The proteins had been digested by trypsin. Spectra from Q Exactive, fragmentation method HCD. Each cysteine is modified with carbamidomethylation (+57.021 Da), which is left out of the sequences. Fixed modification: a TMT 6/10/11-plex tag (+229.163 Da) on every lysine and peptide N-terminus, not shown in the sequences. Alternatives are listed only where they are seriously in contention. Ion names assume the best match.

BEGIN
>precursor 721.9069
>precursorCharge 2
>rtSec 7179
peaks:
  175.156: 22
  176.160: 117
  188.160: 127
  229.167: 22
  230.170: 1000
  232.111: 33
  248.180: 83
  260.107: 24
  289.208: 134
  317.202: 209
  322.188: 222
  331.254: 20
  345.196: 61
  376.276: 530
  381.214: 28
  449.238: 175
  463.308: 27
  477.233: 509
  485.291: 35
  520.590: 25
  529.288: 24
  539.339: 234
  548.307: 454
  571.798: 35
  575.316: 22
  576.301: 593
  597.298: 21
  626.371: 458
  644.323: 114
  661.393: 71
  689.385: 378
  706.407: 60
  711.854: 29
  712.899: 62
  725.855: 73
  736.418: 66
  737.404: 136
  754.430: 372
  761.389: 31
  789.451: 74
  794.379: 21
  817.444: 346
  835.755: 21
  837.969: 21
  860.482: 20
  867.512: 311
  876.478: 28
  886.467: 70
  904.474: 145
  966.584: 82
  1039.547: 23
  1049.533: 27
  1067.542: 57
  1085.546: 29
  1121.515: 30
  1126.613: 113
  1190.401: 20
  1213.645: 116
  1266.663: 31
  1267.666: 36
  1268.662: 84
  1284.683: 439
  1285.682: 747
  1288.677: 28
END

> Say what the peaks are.
m/z 230.170: whole tag
m/z 232.111: int(CV-CO)
m/z 260.107: int(CV)
m/z 289.208: a1
m/z 317.202: b1
m/z 376.276: y1
m/z 449.238: a2
m/z 477.233: b2
m/z 539.339: y2
m/z 548.307: a3
m/z 576.301: b3
m/z 626.371: y3
m/z 661.393: a4
m/z 689.385: b4
m/z 712.899: p-H2O^2+
m/z 736.418: y4-H2O
m/z 737.404: y4-NH3
m/z 754.430: y4
m/z 789.451: a5
m/z 817.444: b5
m/z 867.512: y5
m/z 876.478: a6
m/z 886.467: b6-H2O
m/z 904.474: b6
m/z 966.584: y6
m/z 1039.547: a7
m/z 1049.533: b7-H2O
m/z 1067.542: b7
m/z 1126.613: y7

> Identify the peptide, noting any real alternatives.
SCVIQSYK [almost certain]

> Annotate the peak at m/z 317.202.
Peak at m/z 317.202, assigned b1: the first residue (S), charge 1+.

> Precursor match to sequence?
The calculated m/z equals 721.9075; accordingly, the error equals -0.9 ppm.

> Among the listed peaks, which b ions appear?
b1, b2, b3, b4, b5, b6 and b7.